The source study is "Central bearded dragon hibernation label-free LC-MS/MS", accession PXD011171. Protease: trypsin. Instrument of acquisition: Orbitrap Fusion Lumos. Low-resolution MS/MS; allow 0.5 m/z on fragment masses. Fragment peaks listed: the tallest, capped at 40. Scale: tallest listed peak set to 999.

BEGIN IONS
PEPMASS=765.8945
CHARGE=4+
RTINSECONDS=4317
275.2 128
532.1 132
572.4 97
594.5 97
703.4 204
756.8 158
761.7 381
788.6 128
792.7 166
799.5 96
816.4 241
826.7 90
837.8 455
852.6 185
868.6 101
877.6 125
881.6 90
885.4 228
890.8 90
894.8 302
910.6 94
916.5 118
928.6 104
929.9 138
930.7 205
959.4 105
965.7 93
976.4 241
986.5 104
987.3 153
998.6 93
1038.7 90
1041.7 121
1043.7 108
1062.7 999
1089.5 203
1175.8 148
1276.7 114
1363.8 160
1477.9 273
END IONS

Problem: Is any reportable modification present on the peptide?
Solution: Yes, this peptide has carbamidomethylation on C2 and carbamidomethylation on C8.

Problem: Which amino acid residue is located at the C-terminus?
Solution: Residue: lysine (K).

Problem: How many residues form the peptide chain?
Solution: The peptide has 27 residues.

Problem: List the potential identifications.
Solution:
- NC[Carbamidomethyl]PEAMIC[Carbamidomethyl]IIANPVNSTIPITSEIFKK	confident, 99%

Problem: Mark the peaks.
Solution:
275.2,y2 or b2
532.1,y9++
572.4,b5
703.4,b6
761.7,parent-H2O++++
792.7,b14++
816.4,b7
837.8,y15++
852.6,y7
894.8,y16++
929.9,y25+++ or y17++
959.4,b8-NH3
965.7,y8
976.4,b8
986.5,y18++
1062.7,y9
1089.5,b9
1175.8,y10
1276.7,y11
1363.8,y12
1477.9,y13

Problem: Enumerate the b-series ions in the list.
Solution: b5, b6, b7, b8, b9 and b14.

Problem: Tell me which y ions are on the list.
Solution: y7, y8, y9, y10, y11, y12, y13, y15, y16 and y18.